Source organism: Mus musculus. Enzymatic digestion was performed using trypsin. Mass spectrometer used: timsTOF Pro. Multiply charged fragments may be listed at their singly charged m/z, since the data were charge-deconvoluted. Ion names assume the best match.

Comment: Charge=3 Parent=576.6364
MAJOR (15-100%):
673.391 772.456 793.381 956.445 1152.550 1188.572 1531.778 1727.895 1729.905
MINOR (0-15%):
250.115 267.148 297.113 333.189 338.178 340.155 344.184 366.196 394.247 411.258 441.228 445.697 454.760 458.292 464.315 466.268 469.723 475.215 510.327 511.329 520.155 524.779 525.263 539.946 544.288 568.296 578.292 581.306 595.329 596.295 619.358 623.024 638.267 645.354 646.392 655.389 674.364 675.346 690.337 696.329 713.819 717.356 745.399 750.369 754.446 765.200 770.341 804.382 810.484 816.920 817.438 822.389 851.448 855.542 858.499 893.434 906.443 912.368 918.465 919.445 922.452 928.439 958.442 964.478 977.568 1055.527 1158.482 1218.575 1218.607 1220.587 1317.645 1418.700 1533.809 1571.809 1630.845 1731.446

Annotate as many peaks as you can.
y2+ (338.178), y5-NH3++ (340.155), b4+ (411.258), y7-H2O++ (469.723), internal VYPD (475.215), b5+ (510.327), y13+++ (544.288), y4+ (581.306), b6+ (673.391), y5+ (696.329), b7-H2O+ (754.446), b7+ (772.456), y6+ (793.381), y7+ (956.445), y9+ (1218.575), y10+ (1317.645), y11+ (1418.700), y12+ (1531.778), y13+ (1630.845), p+ (1727.895)

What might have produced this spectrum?
PVLTVYVYPDDKYR - firm, 99%